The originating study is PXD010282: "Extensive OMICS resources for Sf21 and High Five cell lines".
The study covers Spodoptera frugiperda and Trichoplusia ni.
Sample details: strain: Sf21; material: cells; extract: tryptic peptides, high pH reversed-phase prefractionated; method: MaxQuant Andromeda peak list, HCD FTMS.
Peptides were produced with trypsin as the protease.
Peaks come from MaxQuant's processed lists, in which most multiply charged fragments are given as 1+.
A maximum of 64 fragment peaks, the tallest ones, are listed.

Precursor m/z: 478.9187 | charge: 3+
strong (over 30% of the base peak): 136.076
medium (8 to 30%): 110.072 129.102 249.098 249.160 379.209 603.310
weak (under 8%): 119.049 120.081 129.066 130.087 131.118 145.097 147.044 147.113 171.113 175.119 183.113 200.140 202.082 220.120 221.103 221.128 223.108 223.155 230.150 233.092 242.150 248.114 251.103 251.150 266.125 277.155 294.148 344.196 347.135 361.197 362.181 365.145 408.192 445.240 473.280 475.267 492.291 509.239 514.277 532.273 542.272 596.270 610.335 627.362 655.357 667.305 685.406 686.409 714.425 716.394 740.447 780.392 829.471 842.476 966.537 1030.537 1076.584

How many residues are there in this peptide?
It contains 12 residues.

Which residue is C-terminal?
Lysine, written K.

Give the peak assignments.
147.113 y1, 294.148 y2, 408.192 y3, 509.239 y4, 596.270 y5, 667.305 y6, 780.392 y7, 1030.537 y9, 277.155 b2, 542.272 b4, 655.357 b5, 514.277 b9++, 129.102 y1-H2O, 130.087 y1-NH3, 230.150 y2-CH4SO, 445.240 y4-CH4SO, 532.273 y5-CH4SO, 603.310 y6-CH4SO, 716.394 y7-CH4SO, 966.537 y9-CH4SO, 249.160 a2, 627.362 a5, 223.155 int. HL-CO, 242.150 int. LQ, 251.150 int. HL, 266.125 int. QH, 379.209 int. LQH, 492.291 int. LQHL, 110.072 Imm-H, 136.076 Imm-Y

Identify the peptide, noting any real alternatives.
YLQHLLASTNM[Oxidation]K
Probability: 99%

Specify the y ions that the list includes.
y1, y2, y3, y4, y5, y6, y7 and y9.

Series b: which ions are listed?
b2, b4, b5 and b9.